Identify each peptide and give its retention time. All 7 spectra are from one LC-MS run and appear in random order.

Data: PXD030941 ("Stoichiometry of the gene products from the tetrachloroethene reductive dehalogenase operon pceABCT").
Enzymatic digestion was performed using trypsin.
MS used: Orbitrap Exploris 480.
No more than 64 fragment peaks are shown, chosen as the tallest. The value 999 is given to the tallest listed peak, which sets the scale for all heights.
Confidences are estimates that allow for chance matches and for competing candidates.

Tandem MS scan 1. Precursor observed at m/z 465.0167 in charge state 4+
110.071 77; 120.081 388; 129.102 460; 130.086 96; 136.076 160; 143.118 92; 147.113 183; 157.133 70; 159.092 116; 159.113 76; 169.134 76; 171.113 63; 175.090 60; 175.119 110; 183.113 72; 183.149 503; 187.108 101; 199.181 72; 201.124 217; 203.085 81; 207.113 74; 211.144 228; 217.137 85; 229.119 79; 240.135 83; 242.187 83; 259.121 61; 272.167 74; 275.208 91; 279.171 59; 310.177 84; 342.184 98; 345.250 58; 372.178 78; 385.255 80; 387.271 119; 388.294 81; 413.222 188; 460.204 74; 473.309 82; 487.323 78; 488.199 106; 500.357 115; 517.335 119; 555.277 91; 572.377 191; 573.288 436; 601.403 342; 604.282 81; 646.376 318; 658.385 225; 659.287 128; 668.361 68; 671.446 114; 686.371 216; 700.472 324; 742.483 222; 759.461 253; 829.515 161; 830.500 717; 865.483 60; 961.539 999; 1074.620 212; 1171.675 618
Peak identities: y1 +K at 147.11 | y2 +K at 275.21 | y3 +L at 388.29 | y4 +E at 517.34 | y5 +E at 646.38 | y6 +I at 759.46 | y7 +A at 830.50 | y8 +M at 961.54 | y9 +I at 1074.62 | y10 +P at 1171.68 | b2 +LK at 242.19 | b5 +DSE at 573.29 | b6 +L at 686.37 | y1-18 at 129.10 | y1-17 at 130.09 | b5-18 at 555.28 | b6-18 at 668.36 | int(MA-28) at 175.09 | int(LP-28) at 183.15 | int(MA) at 203.09 | int(LP) at 211.14 | int(PIM) at 342.18 | int(IEE) at 372.18 | int(PIMA) at 413.22 | int(KDSE) at 460.20
Interpretation: LKDSELPIMAIEELKK
Assignment confidence: secure
Next best: none in contention
Recorded at 63.9 min

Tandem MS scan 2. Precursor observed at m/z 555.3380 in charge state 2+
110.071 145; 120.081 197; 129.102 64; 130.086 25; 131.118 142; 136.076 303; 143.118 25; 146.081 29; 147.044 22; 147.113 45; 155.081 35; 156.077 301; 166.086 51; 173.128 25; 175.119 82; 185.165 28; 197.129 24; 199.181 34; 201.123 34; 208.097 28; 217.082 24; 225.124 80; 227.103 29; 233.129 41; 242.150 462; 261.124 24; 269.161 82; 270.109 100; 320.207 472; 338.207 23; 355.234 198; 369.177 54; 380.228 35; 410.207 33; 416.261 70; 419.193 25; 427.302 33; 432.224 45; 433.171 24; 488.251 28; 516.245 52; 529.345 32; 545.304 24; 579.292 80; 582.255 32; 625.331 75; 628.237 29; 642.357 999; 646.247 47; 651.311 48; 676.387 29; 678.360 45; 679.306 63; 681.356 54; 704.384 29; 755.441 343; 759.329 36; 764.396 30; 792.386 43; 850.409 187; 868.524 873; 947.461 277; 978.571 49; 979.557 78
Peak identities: y1 +R at 175.12 | y3 +LQ at 416.26 | y4 +E at 545.30 | y5 +P at 642.36 | y6 +L at 755.44 | y7 +L at 868.52 | b2 +LQ at 242.15 | b3 +L at 355.23 | y5-17 at 625.33 | y8-18 at 978.57 | y8-17 at 979.56 | b2-17 at 225.12 | b3-17 at 338.21 | int(PE) at 227.10
Interpretation: LQLLPELQR
Assignment confidence: secure
Next best: none in contention
Recorded at 64.0 min

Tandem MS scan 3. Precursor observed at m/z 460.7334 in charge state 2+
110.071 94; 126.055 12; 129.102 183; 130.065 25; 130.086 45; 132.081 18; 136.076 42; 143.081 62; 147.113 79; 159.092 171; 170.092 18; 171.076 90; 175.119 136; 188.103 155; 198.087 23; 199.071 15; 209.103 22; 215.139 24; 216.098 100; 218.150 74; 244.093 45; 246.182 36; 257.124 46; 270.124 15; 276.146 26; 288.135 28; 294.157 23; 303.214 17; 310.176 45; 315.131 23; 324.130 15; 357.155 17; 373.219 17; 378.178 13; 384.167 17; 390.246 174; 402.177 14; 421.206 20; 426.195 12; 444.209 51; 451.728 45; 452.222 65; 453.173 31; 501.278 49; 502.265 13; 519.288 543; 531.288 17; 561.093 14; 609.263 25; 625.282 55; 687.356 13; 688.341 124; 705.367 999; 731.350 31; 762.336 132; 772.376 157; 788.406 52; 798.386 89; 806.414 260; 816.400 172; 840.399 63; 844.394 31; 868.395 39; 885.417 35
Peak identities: y1 +R at 175.12 | y2 +K at 303.21 | y3 +S at 390.25 | y4 +E at 519.29 | y5 +W at 705.37 | y6 +T at 806.41 | b2 +NT at 216.10 | b3 +W at 402.18 | y3-17 at 373.22 | y4-18 at 501.28 | y4-17 at 502.27 | y5-18 at 687.36 | y5-17 at 688.34 | y6-18 at 788.41 | b2-18 at 198.09 | b2-17 at 199.07 | b3-18 at 384.17 | a2 at 188.10 | precursor-18^2 at 451.73 | precursor-17^2 at 452.22 | int(TW-18) at 270.12 | int(TW) at 288.14 | immonium W at 159.09
Interpretation: NTWESKR
Assignment confidence: secure
Next best: none in contention
Apparently also in the isolation window: GVHADEYK (2+, m/z 459.72): y1 at 147.11 | b3 at 294.16 | y2 at 310.18 | b6 at 609.26 | y5 at 625.28 | y6 at 762.34
Recorded at 30.1 min

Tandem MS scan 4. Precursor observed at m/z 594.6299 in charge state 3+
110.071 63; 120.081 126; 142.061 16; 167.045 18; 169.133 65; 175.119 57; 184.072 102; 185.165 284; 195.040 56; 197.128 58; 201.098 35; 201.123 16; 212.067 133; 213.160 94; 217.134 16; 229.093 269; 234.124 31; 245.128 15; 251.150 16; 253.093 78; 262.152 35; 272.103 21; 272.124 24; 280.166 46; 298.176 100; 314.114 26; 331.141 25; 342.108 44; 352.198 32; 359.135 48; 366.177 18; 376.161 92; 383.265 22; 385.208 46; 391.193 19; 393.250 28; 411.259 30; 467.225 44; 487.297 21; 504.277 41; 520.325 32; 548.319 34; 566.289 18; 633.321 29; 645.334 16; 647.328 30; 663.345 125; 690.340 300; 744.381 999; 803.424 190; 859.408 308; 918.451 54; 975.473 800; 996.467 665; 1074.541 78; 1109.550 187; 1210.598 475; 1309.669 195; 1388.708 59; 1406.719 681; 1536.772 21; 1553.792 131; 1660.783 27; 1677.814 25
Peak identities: y1 +R at 175.12 | y4 +NVV at 487.30 | y5 +C[Carbamidomethyl] at 647.33 | y6 +P at 744.38 | y7 +D at 859.41 | y8 +H at 996.47 | y9 +L at 1109.55 | y10 +T at 1210.60 | y11 +V at 1309.67 | y12 +P at 1406.72 | y13 +F at 1553.79 | b2 +NN at 229.09 | b3 +F at 376.16 | y12-18 at 1388.71 | y13-17 at 1536.77 | b2-17 at 212.07 | b3-17 at 359.14 | a2 at 201.10 | int(PV-28) at 169.13 | int(PV) at 197.13 | int(VT) at 201.12 | int(FP-28) at 217.13 | int(FP) at 245.13 | int(LH) at 251.15 | int(HD) at 253.09 | int(PVT-18) at 280.17 | int(PVT) at 298.18 | int(TLH) at 352.20 | int(LHD) at 366.18 | int(PVTL) at 411.26 | int(TLHD) at 467.23 | int(PVTLH) at 548.32 | int(PVTLHD) at 663.35 | immonium H at 110.07 | immonium F at 120.08
Interpretation: NNFPVTLHDPC[Carbamidomethyl]NVVR
Assignment confidence: secure
Next best: none in contention
Apparently also in the isolation window: LVGDIGELESR (2+, m/z 594.32): b2 at 213.16 | y2 at 262.15 | b4 at 385.21 | y3 at 391.19 | y4 at 504.28 | y5 at 633.32 | y6 at 690.34 | y7 at 803.42 | y8 at 918.45 | y9 at 975.47 | y10 at 1074.54
Recorded at 55.9 min

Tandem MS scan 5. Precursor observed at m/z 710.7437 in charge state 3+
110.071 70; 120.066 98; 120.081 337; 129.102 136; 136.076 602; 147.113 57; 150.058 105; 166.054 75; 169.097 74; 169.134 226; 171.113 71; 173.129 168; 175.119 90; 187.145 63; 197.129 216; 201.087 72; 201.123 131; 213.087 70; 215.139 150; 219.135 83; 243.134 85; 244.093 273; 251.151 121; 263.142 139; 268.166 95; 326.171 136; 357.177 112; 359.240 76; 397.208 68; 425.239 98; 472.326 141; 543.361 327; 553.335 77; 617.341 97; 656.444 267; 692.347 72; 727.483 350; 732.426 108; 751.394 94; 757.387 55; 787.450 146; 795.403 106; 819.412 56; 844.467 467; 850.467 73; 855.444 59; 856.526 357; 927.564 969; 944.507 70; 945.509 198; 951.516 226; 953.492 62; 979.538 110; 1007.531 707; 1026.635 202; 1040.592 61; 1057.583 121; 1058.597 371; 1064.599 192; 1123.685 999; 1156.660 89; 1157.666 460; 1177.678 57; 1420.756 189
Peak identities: y1 +R at 175.12 | y3 +IA at 359.24 | y4 +I at 472.33 | y5 +A at 543.36 | y6 +L at 656.44 | y7 +A at 727.48 | y8 +E at 856.53 | y9 +A at 927.56 | y10 +V at 1026.64 | y11 +P at 1123.69 | b2 +LH at 251.15 | b6 at 617.34 | b8 +LG at 787.45 | b9 +G at 844.47 | b10 +Y at 1007.53 | y11-18^2 at 553.34 | a10 at 979.54 | int(PA) at 169.10 | int(PV-28) at 169.13 | int(LG) at 171.11 | int(PV) at 197.13 | int(AE) at 201.09 | int(PVA) at 268.17 | int(PVAE) at 397.21 | immonium H at 110.07 | immonium Y at 136.08
Interpretation: LHPTPALGGYPVAEALAIIAR
Assignment confidence: secure
Next best: none in contention
Recorded at 74.8 min

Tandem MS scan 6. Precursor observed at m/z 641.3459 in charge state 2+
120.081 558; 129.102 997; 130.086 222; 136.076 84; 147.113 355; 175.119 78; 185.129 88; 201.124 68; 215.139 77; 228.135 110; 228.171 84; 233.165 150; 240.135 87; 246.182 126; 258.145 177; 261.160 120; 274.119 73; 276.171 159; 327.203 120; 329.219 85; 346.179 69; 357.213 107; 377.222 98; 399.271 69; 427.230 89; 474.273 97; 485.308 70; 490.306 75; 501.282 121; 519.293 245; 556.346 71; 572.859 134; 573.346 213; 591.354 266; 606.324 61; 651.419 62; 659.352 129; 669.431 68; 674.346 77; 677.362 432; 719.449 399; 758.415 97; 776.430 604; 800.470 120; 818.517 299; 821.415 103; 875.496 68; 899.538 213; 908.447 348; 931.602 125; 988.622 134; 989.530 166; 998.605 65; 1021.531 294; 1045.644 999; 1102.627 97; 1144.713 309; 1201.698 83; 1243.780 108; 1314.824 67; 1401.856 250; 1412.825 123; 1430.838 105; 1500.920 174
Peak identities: y1 +R at 175.12 | y6 at 674.35 | y7 +F at 821.42 | y8 +S at 908.45 | y9 +I at 1021.53 | b2 +IF at 261.16 | a2 at 233.17 | immonium F at 120.08
Interpretation: IFISFAELADR
Assignment confidence: secure
Next best: none in contention
Apparently also in the isolation window: GSFKVSAVVGGLVKTIMVK (3+, m/z 640.72): y1 at 147.11 | y2 at 246.18 | y3 at 377.22 | y4 at 490.31 | b5 at 519.29 | y5 at 591.35 | b6 at 606.32 | b7 at 677.36 | y6 at 719.45 | b8 at 776.43 | y7 at 818.52 | b9 at 875.50 | y8 at 931.60 | y9 at 988.62 | y10 at 1045.64 | b12 at 1102.63 | y11 at 1144.71 | b13 at 1201.70 | y12 at 1243.78 | y13 at 1314.82 | y14 at 1401.86 | b15 at 1430.84 | y15 at 1500.92
Recorded at 71.1 min

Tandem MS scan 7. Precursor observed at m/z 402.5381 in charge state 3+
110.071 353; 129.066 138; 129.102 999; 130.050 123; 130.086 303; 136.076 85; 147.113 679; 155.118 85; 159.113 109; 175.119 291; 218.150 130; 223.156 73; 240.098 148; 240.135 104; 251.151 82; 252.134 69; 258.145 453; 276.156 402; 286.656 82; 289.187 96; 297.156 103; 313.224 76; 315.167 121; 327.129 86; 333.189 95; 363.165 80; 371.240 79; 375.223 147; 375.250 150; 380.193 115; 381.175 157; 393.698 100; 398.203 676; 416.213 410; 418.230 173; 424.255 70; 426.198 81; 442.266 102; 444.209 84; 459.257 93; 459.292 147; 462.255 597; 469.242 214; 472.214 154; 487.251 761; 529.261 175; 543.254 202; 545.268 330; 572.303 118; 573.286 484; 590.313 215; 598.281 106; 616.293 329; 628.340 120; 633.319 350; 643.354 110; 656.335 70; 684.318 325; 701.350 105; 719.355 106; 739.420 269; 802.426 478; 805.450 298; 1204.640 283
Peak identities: y1 +K at 147.11 | y2 +E at 276.16 | y3 +V at 375.22 | y4 +S at 462.26 | y5 +Q at 590.31 | y6 +E at 719.36 | b3 +KGE at 315.17 | b4 +T at 416.21 | b5 +A at 487.25 | b6 +E at 616.29 | y1-18 at 129.10 | y1-17 at 130.09 | y2-18 at 258.15 | y5-18 at 572.30 | y5-17 at 573.29 | y5-18^2 at 286.66 | y6-18 at 701.35 | b3-18 at 297.16 | b4-18 at 398.20 | b5-18 at 469.24 | b6-18 at 598.28 | a5 at 459.26 | int(EQSV) at 444.21
Interpretation: KGETAEQSVEK
Assignment confidence: secure
Next best: none in contention
Recorded at 28.3 min